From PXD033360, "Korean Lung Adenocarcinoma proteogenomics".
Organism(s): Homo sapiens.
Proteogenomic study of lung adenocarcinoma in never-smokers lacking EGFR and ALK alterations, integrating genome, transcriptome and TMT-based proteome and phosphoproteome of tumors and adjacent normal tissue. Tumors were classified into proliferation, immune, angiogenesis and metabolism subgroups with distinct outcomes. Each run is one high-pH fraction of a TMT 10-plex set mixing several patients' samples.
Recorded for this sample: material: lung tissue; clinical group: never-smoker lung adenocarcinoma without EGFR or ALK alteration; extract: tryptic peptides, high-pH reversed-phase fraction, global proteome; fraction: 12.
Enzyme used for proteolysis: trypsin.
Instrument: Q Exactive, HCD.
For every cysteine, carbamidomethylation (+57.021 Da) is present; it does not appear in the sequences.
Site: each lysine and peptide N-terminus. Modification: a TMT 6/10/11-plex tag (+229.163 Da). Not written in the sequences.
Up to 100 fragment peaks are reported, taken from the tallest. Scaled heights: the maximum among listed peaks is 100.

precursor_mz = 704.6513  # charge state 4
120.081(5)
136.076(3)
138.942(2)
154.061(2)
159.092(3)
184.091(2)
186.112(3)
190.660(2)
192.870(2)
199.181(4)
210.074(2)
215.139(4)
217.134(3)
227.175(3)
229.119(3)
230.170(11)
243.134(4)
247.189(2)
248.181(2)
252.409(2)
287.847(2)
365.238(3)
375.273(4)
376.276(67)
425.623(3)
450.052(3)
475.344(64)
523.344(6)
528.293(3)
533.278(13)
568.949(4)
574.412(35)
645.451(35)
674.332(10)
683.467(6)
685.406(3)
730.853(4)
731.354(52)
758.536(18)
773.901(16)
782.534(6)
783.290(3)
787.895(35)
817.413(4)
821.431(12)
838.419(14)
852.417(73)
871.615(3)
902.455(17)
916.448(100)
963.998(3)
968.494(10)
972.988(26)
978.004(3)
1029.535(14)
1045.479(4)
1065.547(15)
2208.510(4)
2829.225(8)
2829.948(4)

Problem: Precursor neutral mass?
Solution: (m/z − 1.00728) × 4 = 2814.576 Da.

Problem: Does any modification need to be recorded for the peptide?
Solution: No modification to report.

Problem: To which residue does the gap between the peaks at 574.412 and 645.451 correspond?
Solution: The observed gap, 71.039, agrees with the residue mass of alanine (A), 71.037.

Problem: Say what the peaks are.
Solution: internal LL-CO 199.181; internal TI 215.139; internal LL 227.175; internal ID 229.119; cleaved tag 230.170; internal LE 243.134; y_1 376.276; y_2 475.344; y_3 574.412; y_4 645.451; b_10(2+) 674.332; b_11(2+) 731.354; y_5 758.536; b_12(2+) 787.895; b_5 817.413; b_13(2+) 852.417; y_6 871.615; b_14(2+) 916.448; b_15(2+) 972.988; b_16(2+) 1029.535

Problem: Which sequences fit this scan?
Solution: EETIDRETSGNLEQLLLAVVK
How sure: 99%
Close rivals: -

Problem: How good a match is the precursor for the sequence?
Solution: Computed m/z 704.6509, giving +0.6 ppm error.

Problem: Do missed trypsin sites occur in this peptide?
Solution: Missed cleavage count: 1; located after R6.

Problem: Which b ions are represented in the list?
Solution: b5, b10, b11, b12, b13, b14, b15 and b16.